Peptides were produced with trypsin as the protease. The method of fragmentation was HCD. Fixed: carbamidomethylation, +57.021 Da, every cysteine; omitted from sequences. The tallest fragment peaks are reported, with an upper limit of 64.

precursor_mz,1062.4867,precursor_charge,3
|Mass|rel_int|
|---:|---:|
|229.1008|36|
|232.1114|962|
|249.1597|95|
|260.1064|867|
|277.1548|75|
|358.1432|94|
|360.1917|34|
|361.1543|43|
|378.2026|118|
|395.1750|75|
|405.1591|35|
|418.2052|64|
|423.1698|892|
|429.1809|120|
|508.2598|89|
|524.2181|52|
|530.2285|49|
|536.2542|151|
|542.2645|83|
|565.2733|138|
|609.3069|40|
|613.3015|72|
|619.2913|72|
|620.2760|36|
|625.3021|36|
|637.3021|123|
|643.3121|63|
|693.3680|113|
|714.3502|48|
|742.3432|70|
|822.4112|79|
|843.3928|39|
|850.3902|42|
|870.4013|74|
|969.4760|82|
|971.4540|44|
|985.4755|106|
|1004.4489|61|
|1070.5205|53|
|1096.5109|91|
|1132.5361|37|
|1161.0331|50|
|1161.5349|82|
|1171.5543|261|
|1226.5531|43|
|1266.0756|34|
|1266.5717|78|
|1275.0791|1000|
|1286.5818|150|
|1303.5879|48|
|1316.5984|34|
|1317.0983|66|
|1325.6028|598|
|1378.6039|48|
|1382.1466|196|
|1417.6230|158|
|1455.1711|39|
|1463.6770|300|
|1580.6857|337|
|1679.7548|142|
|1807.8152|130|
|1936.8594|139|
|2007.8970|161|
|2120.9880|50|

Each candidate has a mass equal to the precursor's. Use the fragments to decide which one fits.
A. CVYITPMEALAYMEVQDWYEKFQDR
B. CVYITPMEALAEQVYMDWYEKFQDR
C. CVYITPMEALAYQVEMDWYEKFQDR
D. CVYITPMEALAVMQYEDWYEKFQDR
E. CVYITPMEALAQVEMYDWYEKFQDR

CVYITPMEALAEQVYMDWYEKFQDR, candidate B. Matched b and y ions by option: 22 for A, 26 for B, 23 for C, 22 for D and 23 for E.

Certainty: 0.99
Peak annotations: y3 = 418.2052 | y4 = 565.2733 | y5 = 693.3680 | y6 = 822.4112 | y7 = 985.4755 | y8 = 1171.5543 | y9 = 1286.5818 | y10 = 1417.6230 | y11 = 1580.6857 | y12 = 1679.7548 | y13 = 1807.8152 | y14 = 1936.8594 | y15 = 2007.8970 | y15 2+ = 1004.4489 | y16 = 2120.9880 | y17 2+ = 1096.5109 | y18 2+ = 1161.0331 | y19 2+ = 1226.5531 | y20 2+ = 1275.0791 | y21 2+ = 1325.6028 | y22 2+ = 1382.1466 | y23 2+ = 1463.6770 | b2 = 260.1064 | b3 = 423.1698 | b4 = 536.2542 | b5 = 637.3021 | y20-H2O 2+ = 1266.0756 | y20-NH3 2+ = 1266.5717 | y21-H2O 2+ = 1316.5984 | y21-NH3 2+ = 1317.0983 | y23-NH3 2+ = 1455.1711 | b3-H2O = 405.1591 | b5-H2O = 619.2913 | a2 = 232.1114 | a3 = 395.1750 | a4 = 508.2598 | a5 = 609.3069 | internal-PM = 229.1008 | internal-YI-CO = 249.1597 | internal-YI = 277.1548 | internal-PME = 358.1432 | internal-YIT-H2O = 360.1917 | internal-YIT = 378.2026 | internal-PMEA = 429.1809 | internal-PMEAL = 542.2645 | internal-PMEALA = 613.3015 | y18 2+ M+1 = 1161.5349